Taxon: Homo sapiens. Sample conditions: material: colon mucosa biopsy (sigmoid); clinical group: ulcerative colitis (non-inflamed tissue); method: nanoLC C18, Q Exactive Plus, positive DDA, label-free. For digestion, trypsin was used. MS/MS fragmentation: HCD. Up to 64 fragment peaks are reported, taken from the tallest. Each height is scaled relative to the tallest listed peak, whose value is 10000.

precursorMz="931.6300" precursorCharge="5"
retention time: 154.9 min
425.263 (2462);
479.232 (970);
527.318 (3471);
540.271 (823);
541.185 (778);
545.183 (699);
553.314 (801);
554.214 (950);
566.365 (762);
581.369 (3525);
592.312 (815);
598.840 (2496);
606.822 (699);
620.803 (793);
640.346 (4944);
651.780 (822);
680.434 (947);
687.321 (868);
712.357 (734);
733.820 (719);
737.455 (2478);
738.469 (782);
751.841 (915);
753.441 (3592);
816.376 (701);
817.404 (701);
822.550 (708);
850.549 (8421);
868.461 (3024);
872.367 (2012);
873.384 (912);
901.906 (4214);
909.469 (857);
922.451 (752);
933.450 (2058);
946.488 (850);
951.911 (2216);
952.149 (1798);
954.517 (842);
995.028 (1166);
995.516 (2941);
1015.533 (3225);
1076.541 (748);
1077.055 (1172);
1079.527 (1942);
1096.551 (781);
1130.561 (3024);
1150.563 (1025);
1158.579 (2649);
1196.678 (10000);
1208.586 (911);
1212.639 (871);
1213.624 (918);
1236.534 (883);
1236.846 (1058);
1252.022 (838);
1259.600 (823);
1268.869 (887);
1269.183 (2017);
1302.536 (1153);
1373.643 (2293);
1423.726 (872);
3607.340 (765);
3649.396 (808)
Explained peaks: y3 = 425.263 | y4 = 553.314 | y5 = 640.346 | y6 = 753.441 | y7 = 868.461 | y8 = 1015.533 | y9 = 1130.561 | y11 = 1373.643 | y11++ = 687.321 | y12++ = 751.841 | y13++ = 816.376 | y15++ = 873.384 | y16++ = 901.906 | y31+++ = 1236.534 | y32+++ = 1268.869 | b5 = 527.318 | b7 = 737.455 | b8 = 850.549 | b18++ = 995.516 | b19++ = 1077.055 | b20++ = 1158.579 | y10-H2O++ = 620.803 | a8 = 822.550 | int(PPEDD) = 554.214
Proposed peptides:
1. AVVKEPLLPPEDDTRDN(deam)VYYYDEEGGGEEDQDFDLSQLHR (prob. 80%)
2. AVVKEPLLPPEDDTRDNVYYYDEEGGGEEDQDFDLSQLHR picked at isotope +1 (prob. 10%)